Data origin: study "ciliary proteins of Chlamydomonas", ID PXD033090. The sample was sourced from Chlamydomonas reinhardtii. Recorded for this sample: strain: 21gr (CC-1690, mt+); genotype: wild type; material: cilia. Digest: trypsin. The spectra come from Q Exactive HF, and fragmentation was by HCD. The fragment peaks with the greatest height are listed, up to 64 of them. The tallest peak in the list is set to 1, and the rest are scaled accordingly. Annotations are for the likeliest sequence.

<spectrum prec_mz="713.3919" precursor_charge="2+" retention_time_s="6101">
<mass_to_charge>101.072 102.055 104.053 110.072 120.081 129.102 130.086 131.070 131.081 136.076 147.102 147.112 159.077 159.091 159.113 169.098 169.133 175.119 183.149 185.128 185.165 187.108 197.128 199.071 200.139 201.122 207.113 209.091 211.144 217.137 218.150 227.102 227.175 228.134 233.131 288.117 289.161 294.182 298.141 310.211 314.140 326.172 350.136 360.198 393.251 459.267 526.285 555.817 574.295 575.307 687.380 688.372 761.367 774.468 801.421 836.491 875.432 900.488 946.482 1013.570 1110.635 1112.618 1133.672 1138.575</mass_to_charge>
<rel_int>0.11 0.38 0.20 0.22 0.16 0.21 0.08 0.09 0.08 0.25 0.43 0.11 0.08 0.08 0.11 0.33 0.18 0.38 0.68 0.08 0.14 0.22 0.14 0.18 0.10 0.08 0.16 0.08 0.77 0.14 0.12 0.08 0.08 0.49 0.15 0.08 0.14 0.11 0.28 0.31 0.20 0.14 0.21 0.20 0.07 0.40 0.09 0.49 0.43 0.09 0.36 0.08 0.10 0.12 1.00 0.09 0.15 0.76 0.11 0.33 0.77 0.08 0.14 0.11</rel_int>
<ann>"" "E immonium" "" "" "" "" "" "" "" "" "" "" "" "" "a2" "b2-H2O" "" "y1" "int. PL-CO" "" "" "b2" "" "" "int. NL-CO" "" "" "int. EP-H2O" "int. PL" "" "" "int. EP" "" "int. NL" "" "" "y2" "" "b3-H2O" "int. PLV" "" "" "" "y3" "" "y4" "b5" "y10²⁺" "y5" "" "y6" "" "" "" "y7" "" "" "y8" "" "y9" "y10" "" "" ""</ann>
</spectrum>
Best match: VSEPLVNLDVANR - firm, 99%
Formula: C61H104N18O21
Error: +4.8 ppm
Explained intensity: 63%
Organism: Chlamydomonas reinhardtii
Residues whose order the peaks leave open: V1-S2